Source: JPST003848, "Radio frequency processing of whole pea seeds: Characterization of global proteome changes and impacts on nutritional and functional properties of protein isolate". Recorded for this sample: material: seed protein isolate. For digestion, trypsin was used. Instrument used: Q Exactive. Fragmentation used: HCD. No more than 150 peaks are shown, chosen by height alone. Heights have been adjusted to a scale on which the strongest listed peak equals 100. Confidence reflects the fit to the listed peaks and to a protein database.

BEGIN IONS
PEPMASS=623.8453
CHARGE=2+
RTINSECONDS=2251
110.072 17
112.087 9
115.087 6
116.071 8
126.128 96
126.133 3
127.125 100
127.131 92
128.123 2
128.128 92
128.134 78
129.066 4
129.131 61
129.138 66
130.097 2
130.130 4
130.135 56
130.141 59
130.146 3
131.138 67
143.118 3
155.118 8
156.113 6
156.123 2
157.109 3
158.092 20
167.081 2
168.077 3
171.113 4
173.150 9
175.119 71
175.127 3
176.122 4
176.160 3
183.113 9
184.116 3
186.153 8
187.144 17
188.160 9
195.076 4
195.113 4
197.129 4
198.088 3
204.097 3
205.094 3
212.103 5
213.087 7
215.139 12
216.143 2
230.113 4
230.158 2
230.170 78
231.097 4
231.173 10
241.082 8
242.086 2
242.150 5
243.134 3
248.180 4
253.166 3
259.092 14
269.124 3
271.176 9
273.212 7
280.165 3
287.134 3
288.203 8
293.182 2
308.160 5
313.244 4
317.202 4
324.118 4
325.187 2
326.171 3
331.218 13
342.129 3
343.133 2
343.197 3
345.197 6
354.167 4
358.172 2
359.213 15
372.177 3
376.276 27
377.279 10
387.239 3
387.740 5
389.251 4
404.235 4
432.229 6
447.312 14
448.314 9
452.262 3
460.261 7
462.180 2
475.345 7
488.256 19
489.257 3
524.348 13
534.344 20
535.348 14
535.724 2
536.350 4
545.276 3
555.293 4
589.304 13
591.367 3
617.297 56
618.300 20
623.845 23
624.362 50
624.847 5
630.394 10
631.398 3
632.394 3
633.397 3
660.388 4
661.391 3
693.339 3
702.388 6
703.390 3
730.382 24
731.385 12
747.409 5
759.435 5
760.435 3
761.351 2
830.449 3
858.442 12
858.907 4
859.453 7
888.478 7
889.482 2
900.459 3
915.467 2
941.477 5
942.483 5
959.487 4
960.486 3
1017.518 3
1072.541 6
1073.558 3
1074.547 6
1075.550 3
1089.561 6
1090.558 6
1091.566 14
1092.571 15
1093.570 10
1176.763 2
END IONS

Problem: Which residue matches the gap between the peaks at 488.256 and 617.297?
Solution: The residue mass of glutamate (E) is 129.043, which matches the gap of 129.041.

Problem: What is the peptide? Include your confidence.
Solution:
#1 [TMT6plex]-EEELQTLR (prob. 99%)

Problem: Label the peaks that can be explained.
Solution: 112.087 immonium R-NH3 | 126.128 tag reporter | 126.133 tag reporter | 127.125 tag reporter | 127.131 tag reporter | 128.123 tag reporter | 128.128 tag reporter | 128.134 tag reporter | 129.131 tag reporter | 129.138 tag reporter | 130.130 tag reporter | 130.135 tag reporter | 130.141 tag reporter | 130.146 tag reporter | 131.138 tag reporter | 157.109 y1-H2O | 158.092 y1-NH3 | 175.119 y1 | 176.122 y1 13C | 230.170 whole tag | 231.173 whole tag 13C | 271.176 y2-NH3 | 288.203 y2 | 325.187 internal LQT-H2O | 331.218 a1 | 343.197 internal LQT | 354.167 internal EEL-H2O | 359.213 b1 | 372.177 internal EEL | 389.251 y3 | 460.261 a2 | 488.256 b2 | 489.257 b2 13C | 589.304 a3 | 617.297 b3 | 618.300 b3 13C | 623.845 parent²⁺ | 630.394 y5 | 631.398 y5 13C | 702.388 a4 | 703.390 a4 13C | 730.382 b4 | 731.385 b4 13C | 759.435 y6 | 760.435 y6 13C | 830.449 a5 | 858.442 b5 | 859.453 b5 13C | 888.478 y7 | 889.482 y7 13C | 941.477 b6-H2O | 942.483 b6-H2O 13C | 959.487 b6 | 960.486 b6 13C

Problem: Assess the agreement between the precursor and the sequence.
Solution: Compared with the calculated m/z (623.8457), the error amounts to -0.6 ppm.

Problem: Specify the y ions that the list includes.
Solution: y1, y2, y3, y5, y6 and y7.

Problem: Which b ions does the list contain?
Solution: b1, b2, b3, b4, b5 and b6.